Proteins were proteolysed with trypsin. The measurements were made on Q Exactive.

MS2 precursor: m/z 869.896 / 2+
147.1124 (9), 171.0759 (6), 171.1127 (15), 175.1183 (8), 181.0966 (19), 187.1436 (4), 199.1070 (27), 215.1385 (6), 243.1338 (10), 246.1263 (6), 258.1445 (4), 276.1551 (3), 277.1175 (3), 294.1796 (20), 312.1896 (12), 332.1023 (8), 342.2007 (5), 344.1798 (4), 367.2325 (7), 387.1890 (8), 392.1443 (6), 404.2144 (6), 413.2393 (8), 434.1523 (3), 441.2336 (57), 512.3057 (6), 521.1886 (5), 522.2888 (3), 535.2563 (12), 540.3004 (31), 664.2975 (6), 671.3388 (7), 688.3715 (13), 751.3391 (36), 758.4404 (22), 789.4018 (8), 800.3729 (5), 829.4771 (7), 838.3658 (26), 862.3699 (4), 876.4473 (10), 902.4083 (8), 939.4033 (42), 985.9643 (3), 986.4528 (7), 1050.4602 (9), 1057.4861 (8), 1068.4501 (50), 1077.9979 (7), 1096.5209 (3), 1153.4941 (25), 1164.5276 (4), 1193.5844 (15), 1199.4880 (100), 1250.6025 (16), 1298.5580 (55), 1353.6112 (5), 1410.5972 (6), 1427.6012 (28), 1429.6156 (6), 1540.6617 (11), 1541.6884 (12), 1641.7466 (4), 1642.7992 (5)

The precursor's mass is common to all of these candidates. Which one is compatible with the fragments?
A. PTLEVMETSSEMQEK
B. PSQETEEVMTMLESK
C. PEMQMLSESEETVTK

Choose A, PTLEVMETSSEMQEK. Matched b and y ions per candidate: 20 for A, 2 for B and 2 for C.

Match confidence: firm, 99%
Peak assignments: 147.11 [y1], 276.16 [y2], 404.21 [y3], 535.26 [y4], 664.30 [y5], 751.34 [y6], 838.37 [y7], 939.40 [y8], 1068.45 [y9], 1199.49 [y10], 1298.56 [y11], 1427.60 [y12], 1540.66 [y13], 1641.75 [y14], 199.11 [b2], 312.19 [b3], 441.23 [b4], 540.30 [b5], 671.34 [b6], 800.37 [b7], 258.14 [y2-H2O], 387.19 [y3-NH3], 1410.60 [y12-NH3], 181.10 [b2-H2O], 294.18 [b3-H2O], 522.29 [b5-H2O], 1057.49 [b10-H2O], 171.11 [a2], 413.24 [a4], 512.31 [a5], 187.14 [internal TL-CO], 215.14 [internal TL], 243.13 [internal LE], 342.20 [internal LEV], 344.18 [internal TLE]